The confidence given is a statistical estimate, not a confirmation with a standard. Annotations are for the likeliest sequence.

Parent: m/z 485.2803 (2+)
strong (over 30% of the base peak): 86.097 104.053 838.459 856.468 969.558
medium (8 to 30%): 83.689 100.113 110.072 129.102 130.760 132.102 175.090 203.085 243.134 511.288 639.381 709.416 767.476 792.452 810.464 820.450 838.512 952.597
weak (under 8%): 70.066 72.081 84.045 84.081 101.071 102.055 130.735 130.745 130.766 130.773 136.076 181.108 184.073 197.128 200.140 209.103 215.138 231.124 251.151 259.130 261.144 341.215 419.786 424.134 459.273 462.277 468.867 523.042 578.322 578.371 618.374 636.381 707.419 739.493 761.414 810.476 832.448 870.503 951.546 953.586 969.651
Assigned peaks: 132.102: y1 | 261.144: y2 | 511.288: y4 | 639.381: y5 | 767.476: y6 | 838.512: y7 | 203.085: b2 | 459.273: b4 | 709.416: b6 | 838.459: b7 | 243.134: y2-18 | 578.322: b5-18 | 820.450: b7-18 | 175.090: a2 | 810.464: a7 | 969.558: precursor | 200.140: int. AK | 251.151: int. HL | 84.045: E-18 immonium | 84.081: K-17 immonium | 86.097: L/I immonium | 102.055: E immonium | 104.053: M immonium | 110.072: H immonium
Likeliest peptide: MAKKHLEI (firm)
PTMs: none
Chemical formula: C43H76N12O11S
Theoretical neutral mass: 968.5477 Da
Backbone bonds with an ion: 6 of 7
Observed mass: 968.546 Da

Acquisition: The biological source of the sample is Homo sapiens. Sample conditions: material: lung tumor tissue; clinical group: non-small cell lung carcinoma; extract: MHC class I immunoprecipitation (W6/32), eluted peptides. These peptides were analyzed without prior protease digestion. Instrument for these spectra: orbitrap.